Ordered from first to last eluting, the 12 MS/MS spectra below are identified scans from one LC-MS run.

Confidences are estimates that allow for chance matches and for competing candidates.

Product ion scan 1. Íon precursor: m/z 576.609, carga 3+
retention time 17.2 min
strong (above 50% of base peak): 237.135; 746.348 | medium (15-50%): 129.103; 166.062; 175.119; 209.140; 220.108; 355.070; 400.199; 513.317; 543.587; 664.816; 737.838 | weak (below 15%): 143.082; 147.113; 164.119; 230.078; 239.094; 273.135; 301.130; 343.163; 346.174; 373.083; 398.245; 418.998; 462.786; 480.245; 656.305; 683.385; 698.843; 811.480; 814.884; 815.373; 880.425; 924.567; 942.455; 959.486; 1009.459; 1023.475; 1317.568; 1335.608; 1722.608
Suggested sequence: VHYMTHGANNNSARR
Assignment confidence: high
Fragment assignments: y1 = 175.119, y9 = 959.486, y9^2 = 480.245, y12^2 = 664.816, y13^2 = 746.348, y14^2 = 814.884, y14^3 = 543.587, b2 = 237.135, b3 = 400.199, y9-NH3 = 942.455, y12-NH3^2 = 656.305, y13-NH3^2 = 737.838, a2 = 209.140, int HY-CO = 273.135, int HY = 301.130

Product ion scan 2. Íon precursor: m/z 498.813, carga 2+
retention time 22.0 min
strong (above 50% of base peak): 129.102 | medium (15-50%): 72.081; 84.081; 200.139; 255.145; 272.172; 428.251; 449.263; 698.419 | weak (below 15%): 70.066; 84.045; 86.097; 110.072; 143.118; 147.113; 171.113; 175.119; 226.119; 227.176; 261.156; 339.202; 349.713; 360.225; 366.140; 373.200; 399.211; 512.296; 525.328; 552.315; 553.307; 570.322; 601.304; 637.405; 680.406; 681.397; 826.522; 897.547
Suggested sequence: VAKPLQVNK
Assignment confidence: very high
Fragment assignments: y1 = 147.113, y2 = 261.156, y3 = 360.225, y6 = 698.419, y6^2 = 349.713, y7 = 826.522, y8 = 897.547, b2 = 171.113, b6 = 637.405, y1-H2O = 129.102, y6-NH3 = 681.397, a2 = 143.118, int PLQ = 339.202, int PLQVN = 552.315, imm. P = 70.066, imm. V = 72.081, imm. Q-NH3 = 84.045, imm. K-NH3 = 84.081, imm. L/I = 86.097

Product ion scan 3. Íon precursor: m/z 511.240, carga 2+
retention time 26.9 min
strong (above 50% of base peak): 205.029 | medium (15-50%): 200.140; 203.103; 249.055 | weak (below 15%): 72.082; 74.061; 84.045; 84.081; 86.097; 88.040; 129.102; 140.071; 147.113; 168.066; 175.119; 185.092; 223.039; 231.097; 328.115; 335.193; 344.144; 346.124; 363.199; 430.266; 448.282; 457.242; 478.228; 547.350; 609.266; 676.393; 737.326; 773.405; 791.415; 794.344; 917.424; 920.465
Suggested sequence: NLGQMDTSR
Assignment confidence: very high
Fragment assignments: y1 = 175.119, y3 = 363.199, y4 = 478.228, y5 = 609.266, y6 = 737.326, y7 = 794.344, a2 = 200.140, imm. T = 74.061, imm. Q-NH3 = 84.045, imm. L/I = 86.097, imm. D = 88.040

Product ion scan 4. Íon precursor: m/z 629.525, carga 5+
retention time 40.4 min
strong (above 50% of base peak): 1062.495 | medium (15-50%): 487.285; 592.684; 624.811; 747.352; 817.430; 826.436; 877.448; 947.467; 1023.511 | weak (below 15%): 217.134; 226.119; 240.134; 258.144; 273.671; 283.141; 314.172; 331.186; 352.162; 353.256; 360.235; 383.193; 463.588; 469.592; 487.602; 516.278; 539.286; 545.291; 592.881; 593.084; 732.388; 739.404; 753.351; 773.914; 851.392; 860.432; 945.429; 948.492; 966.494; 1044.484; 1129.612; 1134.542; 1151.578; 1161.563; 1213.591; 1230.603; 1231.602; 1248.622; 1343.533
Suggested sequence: GRKPGAGRNPGTAVSASSPFPQGSFSGTPGSVK
Assignment confidence: high
Fragment assignments: y5 = 487.285, y8 = 732.388, y10 = 966.494, y11 = 1023.511, y12 = 1151.578, y13 = 1248.622, y13^2 = 624.811, b10^3 = 331.186, b15^3 = 469.592, b16^2 = 739.404, b18^2 = 826.436, b20^2 = 948.492, y7-H2O^2 = 314.172, y12-NH3 = 1134.542, y13-H2O = 1230.603, y13-NH3 = 1231.602, y18-H2O^2 = 860.432, b11-NH3^2 = 516.278, b17-H2O^2 = 773.914, b18-H2O^2 = 817.430, int PGA = 226.119, int AVS-H2O = 240.134, int AVS = 258.144, int PQG = 283.141

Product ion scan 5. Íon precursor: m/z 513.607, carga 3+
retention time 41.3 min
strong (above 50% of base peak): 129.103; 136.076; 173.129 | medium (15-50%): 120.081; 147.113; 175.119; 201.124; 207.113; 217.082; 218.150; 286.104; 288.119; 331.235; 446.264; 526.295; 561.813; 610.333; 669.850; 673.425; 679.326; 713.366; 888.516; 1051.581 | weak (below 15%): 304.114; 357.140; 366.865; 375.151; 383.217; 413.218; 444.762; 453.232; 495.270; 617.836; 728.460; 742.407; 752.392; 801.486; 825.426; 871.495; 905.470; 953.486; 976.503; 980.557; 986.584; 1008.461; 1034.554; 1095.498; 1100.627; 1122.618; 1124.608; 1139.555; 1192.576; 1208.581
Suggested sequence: LSSEAYSQVKDLAK
Assignment confidence: very high
Fragment assignments: y1 = 147.113, y2 = 218.150, y3 = 331.235, y4 = 446.264, y6 = 673.425, y7 = 801.486, y8 = 888.516, y8^2 = 444.762, y9 = 1051.581, y9^2 = 526.295, y10 = 1122.618, y10^2 = 561.813, y12^2 = 669.850, y13^2 = 713.366, b2 = 201.124, b11 = 1208.581, y1-H2O = 129.103, y8-NH3 = 871.495, y9-NH3 = 1034.554, a2 = 173.129, int SE = 217.082, int SSE-H2O = 286.104, int SEA = 288.119, int SSE = 304.114, int SSEA = 375.151, imm. Y = 136.076

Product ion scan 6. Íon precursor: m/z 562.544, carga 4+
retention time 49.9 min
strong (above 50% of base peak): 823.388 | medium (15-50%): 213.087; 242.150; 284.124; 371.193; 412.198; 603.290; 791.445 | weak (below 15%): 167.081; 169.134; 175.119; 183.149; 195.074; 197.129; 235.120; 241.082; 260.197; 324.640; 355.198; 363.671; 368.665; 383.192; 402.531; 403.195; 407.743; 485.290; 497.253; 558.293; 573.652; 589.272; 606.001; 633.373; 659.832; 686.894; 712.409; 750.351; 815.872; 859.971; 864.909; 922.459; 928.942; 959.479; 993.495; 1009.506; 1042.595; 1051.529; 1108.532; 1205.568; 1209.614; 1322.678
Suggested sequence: QESSPHGTPQRPVDMVQLLK
Assignment confidence: high
Fragment assignments: y2 = 260.197, y9 = 1042.595, y12^2 = 712.409, y14^2 = 791.445, y15^2 = 859.971, y15^3 = 573.652, y16^3 = 606.001, b11 = 1205.568, b11^2 = 603.290, b11^3 = 402.531, y19-NH3^2 = 1051.529, b2-NH3 = 241.082, b6-H2O^2 = 324.640, b14-NH3^2 = 750.351, b15-NH3^2 = 815.872, b16-H2O^2 = 864.909, b17-H2O^2 = 928.942, precursor-NH3^4 = 558.293

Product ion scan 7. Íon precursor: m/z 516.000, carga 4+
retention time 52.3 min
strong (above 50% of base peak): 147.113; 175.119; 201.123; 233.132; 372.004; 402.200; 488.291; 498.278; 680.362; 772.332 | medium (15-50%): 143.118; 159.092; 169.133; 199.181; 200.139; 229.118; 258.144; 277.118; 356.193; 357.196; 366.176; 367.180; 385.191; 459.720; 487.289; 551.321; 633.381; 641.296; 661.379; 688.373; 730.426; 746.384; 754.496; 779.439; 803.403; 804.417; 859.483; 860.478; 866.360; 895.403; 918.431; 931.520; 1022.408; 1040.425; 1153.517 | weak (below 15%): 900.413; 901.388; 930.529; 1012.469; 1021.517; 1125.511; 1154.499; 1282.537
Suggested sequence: SSDQERYSSLEVEYLQK
Assignment confidence: high
Fragment assignments: y1 = 147.113, y4 = 551.321, y5 = 680.362, y6 = 779.439, b7 = 866.360, b9 = 1040.425, b10 = 1153.517, b11 = 1282.537, y2-NH3 = 258.144, b9-H2O = 1022.408, a10 = 1125.511

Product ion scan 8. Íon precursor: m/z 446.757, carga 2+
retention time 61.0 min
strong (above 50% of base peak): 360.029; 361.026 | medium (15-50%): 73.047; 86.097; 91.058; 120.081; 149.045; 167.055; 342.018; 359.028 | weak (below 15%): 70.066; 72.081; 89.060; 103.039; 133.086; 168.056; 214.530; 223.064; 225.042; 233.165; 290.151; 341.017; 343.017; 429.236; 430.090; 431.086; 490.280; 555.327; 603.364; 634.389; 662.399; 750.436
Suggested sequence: AAFLLAMR
Assignment confidence: high
Fragment assignments: y4 = 490.280, y5 = 603.364, y6 = 750.436, b3 = 290.151, imm. L/I = 86.097, imm. F = 120.081

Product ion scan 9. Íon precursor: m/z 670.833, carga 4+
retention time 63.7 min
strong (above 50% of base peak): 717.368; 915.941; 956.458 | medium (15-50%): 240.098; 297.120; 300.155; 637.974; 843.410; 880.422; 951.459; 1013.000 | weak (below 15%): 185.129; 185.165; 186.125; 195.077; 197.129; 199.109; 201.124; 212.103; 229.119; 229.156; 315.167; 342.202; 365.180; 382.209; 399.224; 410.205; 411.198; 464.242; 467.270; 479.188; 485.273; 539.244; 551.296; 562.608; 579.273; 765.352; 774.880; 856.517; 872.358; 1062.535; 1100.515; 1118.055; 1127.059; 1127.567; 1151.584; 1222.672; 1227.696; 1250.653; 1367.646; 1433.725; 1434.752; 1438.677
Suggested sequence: EQGLEVLPEHDPIRDQSWYVNR
Assignment confidence: high
Fragment assignments: y4 = 551.296, y11 = 1433.725, y11^2 = 717.368, y12^2 = 774.880, y13^2 = 843.410, y13^3 = 562.608, y15^2 = 956.458, y15^3 = 637.974, y16^2 = 1013.000, y17^2 = 1062.535, y18^2 = 1127.059, y18-H2O^2 = 1118.055, b2-H2O = 240.098, b3-H2O = 297.120, b4-H2O = 410.205, b5-H2O = 539.244, int EV-CO = 201.124, int EV = 229.119, int GLE = 300.155, int LEV = 342.202, int GLEV = 399.224, int PEHD = 479.188, y18^2+i = 1127.567

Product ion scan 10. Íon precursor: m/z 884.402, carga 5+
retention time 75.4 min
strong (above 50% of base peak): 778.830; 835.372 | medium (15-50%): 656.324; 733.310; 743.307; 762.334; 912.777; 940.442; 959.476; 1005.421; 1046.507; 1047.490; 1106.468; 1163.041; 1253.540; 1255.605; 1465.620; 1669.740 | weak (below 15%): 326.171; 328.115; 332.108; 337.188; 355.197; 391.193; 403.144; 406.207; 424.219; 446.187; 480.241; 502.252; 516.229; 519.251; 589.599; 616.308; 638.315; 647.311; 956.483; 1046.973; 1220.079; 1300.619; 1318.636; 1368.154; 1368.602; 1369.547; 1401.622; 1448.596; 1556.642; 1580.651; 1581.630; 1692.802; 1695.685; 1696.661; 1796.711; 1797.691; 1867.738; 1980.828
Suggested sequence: MHQYRAPGEQDGDALPLGSSVDILATDDPDFTQDDQQDTR
Assignment confidence: high
Fragment assignments: y3 = 391.193, y4 = 519.251, y5 = 647.311, y6 = 762.334, y8 = 1005.421, y9 = 1106.468, y10 = 1253.540, y12 = 1465.620, y12^2 = 733.310, y13 = 1580.651, y14 = 1695.685, y15 = 1796.711, y16 = 1867.738, y17 = 1980.828, b13^2 = 743.307, b14 = 1556.642, b14^2 = 778.830, b15 = 1669.740, b15^2 = 835.372, b16^3 = 589.599, b17^2 = 940.442, b22^2 = 1163.041, y12-NH3 = 1448.596, b20-H2O^2 = 1046.973, int DDP = 328.115, int TDD = 332.108, int PLGS = 355.197, int ATDD = 403.144

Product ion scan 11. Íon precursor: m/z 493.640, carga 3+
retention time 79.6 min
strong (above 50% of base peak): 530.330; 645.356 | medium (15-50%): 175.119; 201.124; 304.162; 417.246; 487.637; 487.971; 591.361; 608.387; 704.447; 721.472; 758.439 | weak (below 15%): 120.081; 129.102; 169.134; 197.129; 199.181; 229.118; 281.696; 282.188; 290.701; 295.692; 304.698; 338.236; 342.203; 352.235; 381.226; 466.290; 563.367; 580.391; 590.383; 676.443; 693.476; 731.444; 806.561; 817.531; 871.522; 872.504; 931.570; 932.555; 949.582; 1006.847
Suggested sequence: QLRPILLDLLER
Assignment confidence: very high
Fragment assignments: y1 = 175.119, y2 = 304.162, y3 = 417.246, y4 = 530.330, y5 = 645.356, y6 = 758.439, y7 = 871.522, b5 = 608.387, b5^2 = 304.698, b6 = 721.472, b8 = 949.582, b3-NH3 = 381.226, b5-H2O = 590.383, b5-NH3 = 591.361, b5-H2O^2 = 295.692, b6-NH3 = 704.447, b6-H2O^2 = 352.235, b7-NH3 = 817.531, b8-H2O = 931.570, b8-NH3 = 932.555, b8-H2O^2 = 466.290, a5 = 580.391, a6 = 693.476, precursor-H2O^3 = 487.637, int LD-CO = 201.124, int LD = 229.118, int LLD = 342.203, precursor-H2O^3+i = 487.971

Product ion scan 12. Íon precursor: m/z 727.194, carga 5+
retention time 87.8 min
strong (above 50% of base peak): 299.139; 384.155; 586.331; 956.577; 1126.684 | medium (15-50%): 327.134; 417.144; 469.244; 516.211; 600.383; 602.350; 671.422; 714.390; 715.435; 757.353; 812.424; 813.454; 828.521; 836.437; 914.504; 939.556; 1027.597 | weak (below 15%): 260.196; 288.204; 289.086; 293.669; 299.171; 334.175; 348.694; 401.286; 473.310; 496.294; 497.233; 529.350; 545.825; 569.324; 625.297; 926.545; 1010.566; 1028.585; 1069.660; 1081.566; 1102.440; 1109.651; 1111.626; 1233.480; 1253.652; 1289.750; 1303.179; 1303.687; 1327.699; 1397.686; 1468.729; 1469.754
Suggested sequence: ANQTKEGLPVALEKHILGFDTGDAVLNEAAQILR
Assignment confidence: high
Fragment assignments: y2 = 288.204, y3 = 401.286, y4 = 529.350, y5 = 600.383, y6 = 671.422, y8 = 914.504, y9 = 1027.597, b23^3 = 812.424, b24^2 = 1253.652, b25^2 = 1303.179, y9-NH3 = 1010.566, b25^2+i = 1303.687
Likely co-fragmented peptide: YYGLQILENVIK, charge 2, m/z 726.91; its peaks: y2 = 260.196, b2 = 327.134, b3 = 384.155, y4 = 473.310, y5 = 602.350, b5 = 625.297, y6 = 715.435, y7 = 828.521, y8 = 956.577, y9 = 1069.660, y10 = 1126.684, y11 = 1289.750

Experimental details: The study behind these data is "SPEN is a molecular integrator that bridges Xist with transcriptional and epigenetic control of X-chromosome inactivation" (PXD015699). Sample origin: Mus musculus. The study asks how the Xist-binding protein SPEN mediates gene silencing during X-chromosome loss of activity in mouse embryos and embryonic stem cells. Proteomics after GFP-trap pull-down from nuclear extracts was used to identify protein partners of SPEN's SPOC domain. Sample details: material: nuclear extract; extract: GFP-trap immunoprecipitate. The enzyme used for digestion was trypsin. Spectra were acquired by HCD fragmentation; the instrument was Q Exactive HF-X.